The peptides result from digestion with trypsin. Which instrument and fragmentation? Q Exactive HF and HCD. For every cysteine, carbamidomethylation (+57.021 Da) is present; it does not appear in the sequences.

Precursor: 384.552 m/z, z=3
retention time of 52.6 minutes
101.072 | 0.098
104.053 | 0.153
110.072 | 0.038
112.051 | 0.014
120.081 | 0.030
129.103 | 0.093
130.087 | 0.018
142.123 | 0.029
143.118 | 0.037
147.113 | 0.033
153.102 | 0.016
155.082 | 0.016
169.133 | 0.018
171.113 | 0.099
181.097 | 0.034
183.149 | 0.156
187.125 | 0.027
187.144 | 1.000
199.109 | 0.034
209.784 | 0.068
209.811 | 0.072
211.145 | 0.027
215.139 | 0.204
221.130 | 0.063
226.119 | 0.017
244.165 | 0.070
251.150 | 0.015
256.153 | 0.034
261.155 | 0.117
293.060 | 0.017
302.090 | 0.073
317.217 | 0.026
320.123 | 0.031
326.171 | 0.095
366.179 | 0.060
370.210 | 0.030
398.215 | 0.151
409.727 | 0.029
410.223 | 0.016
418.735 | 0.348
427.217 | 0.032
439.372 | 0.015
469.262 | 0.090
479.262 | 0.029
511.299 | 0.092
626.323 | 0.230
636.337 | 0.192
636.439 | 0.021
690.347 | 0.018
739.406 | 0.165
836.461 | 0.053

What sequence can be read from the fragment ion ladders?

The precursor ion at m/z 384.552 carries charge 3+, so its neutral mass is 1150.634 Da.

Series: y; read from: C-terminus; start: water plus a proton (19.018):
y1 147.113: +128.095 = K
y2 261.155: +114.042 = N
y3 398.215: +137.060 = H
y4 511.299: +113.084 = L/I
y5 626.323: +115.024 = D
y6 739.406: +113.083 = L/I
y7 836.461: +97.055 = P
Last y ion to whole peptide (MH+): 315.18 = residues left unassigned

Sequence with mass gaps: [315.18]PLDLHNK. Leu and Ile weigh the same, so both are written L.

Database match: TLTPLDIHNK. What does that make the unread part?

315.18: TLT, 315.179 by calculation
The peptide's calculated mass is 1150.635 Da.

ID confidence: 99%
Peak labels:
| m/z | ion |
|---|---|
| 187.14 | a2 |
| 418.74 | y7²⁺ |
| 626.32 | y5 |
| 215.14 | b2 |
| 739.41 | y6 |
| 183.15 | int. PL-CO |
| 398.22 | y3 |
| 261.16 | y2 |
| 171.11 | int. TP-CO |
| 326.17 | int. PLD |
| 129.10 | y1-H2O |
| 511.30 | y4 |
| 469.26 | y8²⁺ |
| 366.18 | int. DIH |
| 836.46 | y7 |
| 110.07 | immonium H |
| 256.15 | y4²⁺ |
| 181.10 | int. TP-H2O |
| 199.11 | int. TP |
| 147.11 | y1 |
| 427.22 | int. TPLD |
| 370.21 | y6²⁺ |
| 479.26 | int. LDIH |
| 409.73 | y7-H2O²⁺ |
| 211.15 | int. PL |
| 130.09 | y1-NH3 |
| 410.22 | y7-NH3²⁺ |
| 251.15 | int. IH |